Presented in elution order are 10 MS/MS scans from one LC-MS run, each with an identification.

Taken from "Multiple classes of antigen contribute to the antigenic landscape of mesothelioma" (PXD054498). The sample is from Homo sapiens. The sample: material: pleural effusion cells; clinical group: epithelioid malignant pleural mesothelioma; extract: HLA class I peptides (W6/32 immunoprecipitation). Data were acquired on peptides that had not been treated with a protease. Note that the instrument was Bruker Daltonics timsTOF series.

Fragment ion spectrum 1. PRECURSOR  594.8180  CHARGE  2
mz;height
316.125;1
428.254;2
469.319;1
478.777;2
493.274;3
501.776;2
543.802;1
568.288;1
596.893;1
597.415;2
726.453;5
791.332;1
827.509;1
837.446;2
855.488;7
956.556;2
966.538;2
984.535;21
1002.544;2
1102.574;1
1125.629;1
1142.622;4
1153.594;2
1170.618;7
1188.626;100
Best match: RLKAKEEEW
ID confidence: confident
Other candidates: n/a
Intensity explained: 83%
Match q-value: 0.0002
Protein's organism: Homo sapiens
Annotated peaks: 791.332 [y6]; 469.319 [b4]; 597.415 [b5]; 726.453 [b6]; 855.488 [b7]; 428.254 [b7(2+)]; 984.535 [b8]; 316.125 [y2-18]; 966.538 [b8-18]; 827.509 [a7]; 1188.626 [prec]

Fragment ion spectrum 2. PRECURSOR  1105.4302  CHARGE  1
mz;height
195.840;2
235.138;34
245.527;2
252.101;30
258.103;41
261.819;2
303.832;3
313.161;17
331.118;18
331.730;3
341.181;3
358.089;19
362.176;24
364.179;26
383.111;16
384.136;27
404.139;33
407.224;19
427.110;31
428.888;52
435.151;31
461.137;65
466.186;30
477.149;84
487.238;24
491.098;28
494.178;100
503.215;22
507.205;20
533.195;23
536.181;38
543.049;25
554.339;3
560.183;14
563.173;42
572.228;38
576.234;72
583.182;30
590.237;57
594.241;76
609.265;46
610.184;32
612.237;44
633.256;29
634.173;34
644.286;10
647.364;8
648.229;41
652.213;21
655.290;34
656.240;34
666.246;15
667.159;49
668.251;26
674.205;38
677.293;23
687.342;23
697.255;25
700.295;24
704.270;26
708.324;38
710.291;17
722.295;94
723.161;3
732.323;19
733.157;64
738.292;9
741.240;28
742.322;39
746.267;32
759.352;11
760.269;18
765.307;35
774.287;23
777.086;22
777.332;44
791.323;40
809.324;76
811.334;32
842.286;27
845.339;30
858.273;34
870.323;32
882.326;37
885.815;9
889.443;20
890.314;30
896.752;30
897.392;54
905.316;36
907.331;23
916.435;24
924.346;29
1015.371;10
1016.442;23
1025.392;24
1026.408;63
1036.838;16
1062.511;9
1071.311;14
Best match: NTDYLDSDY
ID confidence: confident
Other candidates: n/a
Intensity explained: 26%
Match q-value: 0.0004
Protein's organism: Homo sapiens
Annotated peaks: 384.136 [y3]; 612.237 [y5]; 890.314 [y7]; 331.118 [b3]; 494.178 [b4]; 722.295 [b6]; 809.324 [b7]; 924.346 [b8]; 594.241 [y5-18]; 477.149 [b4-17]; 590.237 [b5-17]; 704.270 [b6-18]; 791.323 [b7-18]; 907.331 [b8-17]; 466.186 [a4]; 507.205 [int(DYLD)]

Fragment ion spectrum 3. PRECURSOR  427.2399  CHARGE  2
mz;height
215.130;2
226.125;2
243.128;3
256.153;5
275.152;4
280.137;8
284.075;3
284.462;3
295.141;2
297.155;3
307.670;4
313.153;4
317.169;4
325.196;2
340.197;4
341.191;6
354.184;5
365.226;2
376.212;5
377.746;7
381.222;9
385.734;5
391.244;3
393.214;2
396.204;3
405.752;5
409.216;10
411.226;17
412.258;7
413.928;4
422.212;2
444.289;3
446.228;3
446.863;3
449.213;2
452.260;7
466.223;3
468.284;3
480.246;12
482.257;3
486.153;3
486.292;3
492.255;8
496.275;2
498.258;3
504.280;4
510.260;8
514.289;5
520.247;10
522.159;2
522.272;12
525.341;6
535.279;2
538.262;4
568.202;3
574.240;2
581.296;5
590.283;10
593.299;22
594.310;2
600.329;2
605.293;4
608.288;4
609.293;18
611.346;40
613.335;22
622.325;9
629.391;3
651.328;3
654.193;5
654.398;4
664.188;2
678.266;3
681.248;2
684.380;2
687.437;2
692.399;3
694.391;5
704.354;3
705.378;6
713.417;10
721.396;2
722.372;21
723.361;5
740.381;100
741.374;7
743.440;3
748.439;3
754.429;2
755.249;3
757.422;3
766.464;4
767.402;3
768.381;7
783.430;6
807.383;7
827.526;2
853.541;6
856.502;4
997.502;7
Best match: IESLAHAL
ID confidence: probable
Other candidates: LEPPREL - unlikely
Different peptides fit this precursor.
Intensity explained: 36%
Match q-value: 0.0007
Protein's organism: Homo sapiens
Annotated peaks (first sequence): 340.197 [y3]; 411.226 [y4]; 611.346 [y6]; 740.381 [y7]; 243.128 [b2]; 514.289 [b5]; 651.328 [b6]; 722.372 [b7]; 393.214 [y4-18]; 496.275 [b5-18]; 317.169 [b6-18(2+)]; 704.354 [b7-18]; 215.130 [a2]; 486.292 [a5]; 280.137 [int(AHA)]; 409.216 [int(SLAH)]; 741.374 [y7+i]

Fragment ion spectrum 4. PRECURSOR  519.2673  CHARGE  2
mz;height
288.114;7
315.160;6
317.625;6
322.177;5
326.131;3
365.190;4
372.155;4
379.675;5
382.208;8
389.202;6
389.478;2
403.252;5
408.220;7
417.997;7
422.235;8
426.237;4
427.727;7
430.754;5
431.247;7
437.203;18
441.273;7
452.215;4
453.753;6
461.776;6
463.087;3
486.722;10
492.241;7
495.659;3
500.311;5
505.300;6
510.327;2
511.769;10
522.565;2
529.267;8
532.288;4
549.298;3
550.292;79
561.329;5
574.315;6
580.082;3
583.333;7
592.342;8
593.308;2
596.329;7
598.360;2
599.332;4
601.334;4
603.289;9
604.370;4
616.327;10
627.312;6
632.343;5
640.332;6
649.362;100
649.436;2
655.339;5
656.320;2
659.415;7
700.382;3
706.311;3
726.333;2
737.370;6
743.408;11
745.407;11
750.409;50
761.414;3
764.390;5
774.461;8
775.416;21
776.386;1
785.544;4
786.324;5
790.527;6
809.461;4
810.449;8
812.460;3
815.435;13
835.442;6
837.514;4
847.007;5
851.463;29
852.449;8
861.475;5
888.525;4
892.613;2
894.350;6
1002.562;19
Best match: GETTVLDRF
ID confidence: confident
Other candidates: n/a
Intensity explained: 42%
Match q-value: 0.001
Protein's organism: Homo sapiens
Annotated peaks: 322.177 [y2]; 437.203 [y3]; 550.292 [y4]; 649.362 [y5]; 750.409 [y6]; 851.463 [y7]; 426.237 [y7(2+)]; 288.114 [b3]; 601.334 [b6]; 532.288 [y4-18]; 632.343 [y5-17]; 427.727 [b8-18(2+)]

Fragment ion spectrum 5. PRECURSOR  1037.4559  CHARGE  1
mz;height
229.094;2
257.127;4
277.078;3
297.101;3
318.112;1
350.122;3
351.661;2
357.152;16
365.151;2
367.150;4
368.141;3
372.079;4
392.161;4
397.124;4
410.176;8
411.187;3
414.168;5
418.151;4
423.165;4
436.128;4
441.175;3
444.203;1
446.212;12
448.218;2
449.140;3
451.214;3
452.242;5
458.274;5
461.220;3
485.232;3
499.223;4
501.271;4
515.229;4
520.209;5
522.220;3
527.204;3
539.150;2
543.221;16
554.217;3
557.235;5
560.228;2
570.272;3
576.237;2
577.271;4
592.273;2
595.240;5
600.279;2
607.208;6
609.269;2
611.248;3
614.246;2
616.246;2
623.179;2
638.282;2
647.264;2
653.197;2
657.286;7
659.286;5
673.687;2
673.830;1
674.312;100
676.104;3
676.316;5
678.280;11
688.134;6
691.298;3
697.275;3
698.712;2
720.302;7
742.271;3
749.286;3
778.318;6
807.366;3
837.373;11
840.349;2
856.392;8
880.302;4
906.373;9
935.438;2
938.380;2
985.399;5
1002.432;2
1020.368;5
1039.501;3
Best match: AEYPMQGEL
ID confidence: confident
Other candidates: n/a
Intensity explained: 40%
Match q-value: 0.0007
Protein's organism: Homo sapiens
Annotated peaks: 446.212 [y4]; 577.271 [y5]; 674.312 [y6]; 837.373 [y7]; 461.220 [b4]; 720.302 [b6]; 906.373 [b8]; 560.228 [y5-17]; 657.286 [y6-17]; 392.161 [int(YPM)]; 543.221 [int(PMQGE)]

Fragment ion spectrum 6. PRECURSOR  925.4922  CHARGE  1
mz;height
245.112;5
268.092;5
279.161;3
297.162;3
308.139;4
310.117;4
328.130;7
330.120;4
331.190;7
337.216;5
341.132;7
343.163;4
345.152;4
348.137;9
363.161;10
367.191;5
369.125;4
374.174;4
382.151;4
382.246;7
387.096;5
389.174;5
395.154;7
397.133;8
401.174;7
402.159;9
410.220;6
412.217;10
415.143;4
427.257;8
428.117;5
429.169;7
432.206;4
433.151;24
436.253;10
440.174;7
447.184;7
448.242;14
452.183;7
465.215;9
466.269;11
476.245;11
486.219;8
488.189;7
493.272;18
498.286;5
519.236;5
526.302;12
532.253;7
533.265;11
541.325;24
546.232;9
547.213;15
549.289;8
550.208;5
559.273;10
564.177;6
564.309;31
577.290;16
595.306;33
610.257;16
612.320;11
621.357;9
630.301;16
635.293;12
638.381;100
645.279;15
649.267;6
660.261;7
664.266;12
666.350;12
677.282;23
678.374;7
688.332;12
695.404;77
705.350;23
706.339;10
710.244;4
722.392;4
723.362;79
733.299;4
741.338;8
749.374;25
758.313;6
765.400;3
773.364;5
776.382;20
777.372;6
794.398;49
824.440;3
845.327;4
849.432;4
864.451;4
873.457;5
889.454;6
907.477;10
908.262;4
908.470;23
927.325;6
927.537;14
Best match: TEGPPLQAL
ID confidence: confident
Other candidates: n/a
Intensity explained: 43%
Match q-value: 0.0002
Protein's organism: Homo sapiens
Annotated peaks: 331.190 [y3]; 541.325 [y5]; 638.381 [y6]; 695.404 [y7]; 824.440 [y8]; 595.306 [b6]; 723.362 [b7]; 794.398 [b8]; 427.257 [y4-17]; 621.357 [y6-17]; 678.374 [y7-17]; 577.290 [b6-18]; 705.350 [b7-18]; 706.339 [b7-17]; 776.382 [b8-18]; 777.372 [b8-17]; 907.477 [prec-18]; 908.470 [prec-17]; 436.253 [int(PPLQ)]

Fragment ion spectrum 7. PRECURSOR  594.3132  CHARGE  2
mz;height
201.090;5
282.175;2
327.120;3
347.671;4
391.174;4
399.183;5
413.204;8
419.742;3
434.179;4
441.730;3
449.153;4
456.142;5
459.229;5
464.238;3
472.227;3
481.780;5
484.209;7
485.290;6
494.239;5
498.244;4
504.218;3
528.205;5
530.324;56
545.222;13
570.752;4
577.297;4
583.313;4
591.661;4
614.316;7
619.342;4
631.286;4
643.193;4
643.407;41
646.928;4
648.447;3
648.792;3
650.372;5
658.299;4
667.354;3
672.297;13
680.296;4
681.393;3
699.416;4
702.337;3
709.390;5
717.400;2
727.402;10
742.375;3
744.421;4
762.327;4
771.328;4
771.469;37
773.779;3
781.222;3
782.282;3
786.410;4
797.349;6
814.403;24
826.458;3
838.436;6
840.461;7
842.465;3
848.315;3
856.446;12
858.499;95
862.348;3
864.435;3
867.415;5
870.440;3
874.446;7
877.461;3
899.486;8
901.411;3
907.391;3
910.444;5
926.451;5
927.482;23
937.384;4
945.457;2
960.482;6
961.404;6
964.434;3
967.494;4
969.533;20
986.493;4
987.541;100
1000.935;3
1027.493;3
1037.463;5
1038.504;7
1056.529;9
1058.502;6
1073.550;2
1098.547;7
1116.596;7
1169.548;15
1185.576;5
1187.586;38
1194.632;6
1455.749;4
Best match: AEESQIRIEL
ID confidence: confident
Other candidates: n/a
Intensity explained: 54%
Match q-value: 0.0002
Protein's organism: Homo sapiens
Annotated peaks: 530.324 [y4]; 643.407 [y5]; 771.469 [y6]; 858.499 [y7]; 987.541 [y8]; 1116.596 [y9]; 201.090 [b2]; 545.222 [b5]; 658.299 [b6]; 814.403 [b7]; 927.482 [b8]; 464.238 [b8(2+)]; 1056.529 [b9]; 969.533 [y8-18]; 399.183 [b7-17(2+)]; 910.444 [b8-17]; 1038.504 [b9-18]; 786.410 [a7]; 899.486 [a8]

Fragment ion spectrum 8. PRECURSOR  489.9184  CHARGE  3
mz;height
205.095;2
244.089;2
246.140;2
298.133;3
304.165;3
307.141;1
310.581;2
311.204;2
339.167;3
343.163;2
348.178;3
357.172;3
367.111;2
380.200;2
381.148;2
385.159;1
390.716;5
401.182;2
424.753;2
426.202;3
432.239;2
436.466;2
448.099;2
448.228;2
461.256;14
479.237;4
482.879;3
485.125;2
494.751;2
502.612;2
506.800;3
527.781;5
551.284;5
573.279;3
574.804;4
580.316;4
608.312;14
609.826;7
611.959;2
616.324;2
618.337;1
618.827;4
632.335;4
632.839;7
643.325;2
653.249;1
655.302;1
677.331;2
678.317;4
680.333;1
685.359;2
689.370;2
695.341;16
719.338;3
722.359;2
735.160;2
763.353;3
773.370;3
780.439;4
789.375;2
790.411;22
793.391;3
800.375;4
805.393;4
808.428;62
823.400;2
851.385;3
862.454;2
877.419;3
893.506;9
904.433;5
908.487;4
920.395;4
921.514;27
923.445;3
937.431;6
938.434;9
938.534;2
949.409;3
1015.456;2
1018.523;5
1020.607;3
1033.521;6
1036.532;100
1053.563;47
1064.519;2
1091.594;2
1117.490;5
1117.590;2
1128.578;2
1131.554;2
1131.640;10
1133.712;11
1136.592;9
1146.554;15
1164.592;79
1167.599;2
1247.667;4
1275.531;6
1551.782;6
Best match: KVHNESILDQVW
ID confidence: confident
Other candidates: n/a
Intensity explained: 57%
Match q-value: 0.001
Protein's organism: Homo sapiens
Annotated peaks: 205.095 [y1]; 304.165 [y2]; 608.312 [b5]; 695.341 [b6]; 348.178 [b6(2+)]; 808.428 [b7]; 921.514 [b8]; 461.256 [b8(2+)]; 1036.532 [b9]; 1164.592 [b10]; 632.335 [b11(2+)]; 677.331 [b6-18]; 678.317 [b6-17]; 339.167 [b6-18(2+)]; 790.411 [b7-18]; 1018.523 [b9-18]; 580.316 [a5]; 780.439 [a7]; 893.506 [a8]; 1136.592 [a10]; 244.089 [int(NE)]; 343.163 [int(DQV)]; 357.172 [int(LDQ)]; 381.148 [int(HNE)]

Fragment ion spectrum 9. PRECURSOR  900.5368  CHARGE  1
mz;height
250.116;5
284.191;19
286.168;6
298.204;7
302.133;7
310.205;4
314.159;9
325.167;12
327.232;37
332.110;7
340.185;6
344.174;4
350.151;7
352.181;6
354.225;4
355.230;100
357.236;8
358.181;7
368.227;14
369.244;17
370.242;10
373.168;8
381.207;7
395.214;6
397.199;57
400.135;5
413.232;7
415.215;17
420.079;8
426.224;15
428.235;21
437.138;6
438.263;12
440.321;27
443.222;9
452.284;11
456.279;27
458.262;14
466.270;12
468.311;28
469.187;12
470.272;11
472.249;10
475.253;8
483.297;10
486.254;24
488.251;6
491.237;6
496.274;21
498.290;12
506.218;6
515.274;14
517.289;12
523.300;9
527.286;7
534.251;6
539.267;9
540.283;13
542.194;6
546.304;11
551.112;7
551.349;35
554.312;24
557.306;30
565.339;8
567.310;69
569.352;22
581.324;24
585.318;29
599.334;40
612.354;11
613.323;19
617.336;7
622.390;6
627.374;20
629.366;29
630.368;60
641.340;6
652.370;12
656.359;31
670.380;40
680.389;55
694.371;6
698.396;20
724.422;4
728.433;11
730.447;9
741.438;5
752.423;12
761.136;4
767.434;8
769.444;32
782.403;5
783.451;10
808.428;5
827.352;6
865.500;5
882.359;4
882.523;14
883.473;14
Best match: IAVAITEAL
ID confidence: probable
Other candidates: n/a
Intensity explained: 32%
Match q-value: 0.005
Protein's organism: Homo sapiens
Annotated peaks: 546.304 [y5]; 617.336 [y6]; 284.191 [b3]; 355.230 [b4]; 468.311 [b5]; 569.352 [b6]; 698.396 [b7]; 769.444 [b8]; 415.215 [y4-18]; 599.334 [y6-18]; 551.349 [b6-18]; 680.389 [b7-18]; 327.232 [a4]; 440.321 [a5]; 741.438 [a8]; 882.523 [prec-18]; 883.473 [prec-17]; 286.168 [int(AIT)]; 302.133 [int(TEA)]; 344.174 [int(ITE)]

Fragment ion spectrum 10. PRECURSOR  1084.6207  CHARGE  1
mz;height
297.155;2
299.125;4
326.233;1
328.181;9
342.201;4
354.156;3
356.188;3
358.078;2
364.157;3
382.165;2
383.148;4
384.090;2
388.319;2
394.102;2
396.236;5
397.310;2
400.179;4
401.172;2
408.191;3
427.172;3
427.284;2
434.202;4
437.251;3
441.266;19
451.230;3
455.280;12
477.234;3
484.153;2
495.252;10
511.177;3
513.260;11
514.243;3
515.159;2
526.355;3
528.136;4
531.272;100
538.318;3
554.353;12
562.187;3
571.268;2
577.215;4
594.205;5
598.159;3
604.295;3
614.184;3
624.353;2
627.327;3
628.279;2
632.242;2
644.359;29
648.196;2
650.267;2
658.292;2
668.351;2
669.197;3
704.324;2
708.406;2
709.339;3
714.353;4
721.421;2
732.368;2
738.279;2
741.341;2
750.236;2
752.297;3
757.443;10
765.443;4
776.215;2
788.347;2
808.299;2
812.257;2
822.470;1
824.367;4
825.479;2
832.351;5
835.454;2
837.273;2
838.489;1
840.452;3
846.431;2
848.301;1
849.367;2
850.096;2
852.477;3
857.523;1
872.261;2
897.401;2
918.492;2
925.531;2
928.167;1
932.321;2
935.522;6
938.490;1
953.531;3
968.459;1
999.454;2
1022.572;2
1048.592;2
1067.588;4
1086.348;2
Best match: VEVLLPNSTL
ID confidence: confident
Other candidates: n/a
Intensity explained: 55%
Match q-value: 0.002
Protein's organism: Homo sapiens
Annotated peaks: 531.272 [y5]; 644.359 [y6]; 757.443 [y7]; 328.181 [b3]; 441.266 [b4]; 554.353 [b5]; 765.443 [b7]; 852.477 [b8]; 953.531 [b9]; 513.260 [y5-18]; 514.243 [y5-17]; 627.327 [y6-17]; 838.489 [y8-18]; 835.454 [b8-17]; 935.522 [b9-18]; 526.355 [a5]; 925.531 [a9]; 1067.588 [prec-17]; 342.201 [int(EVL)]; 400.179 [int(PNST)]; 455.280 [int(EVLL)]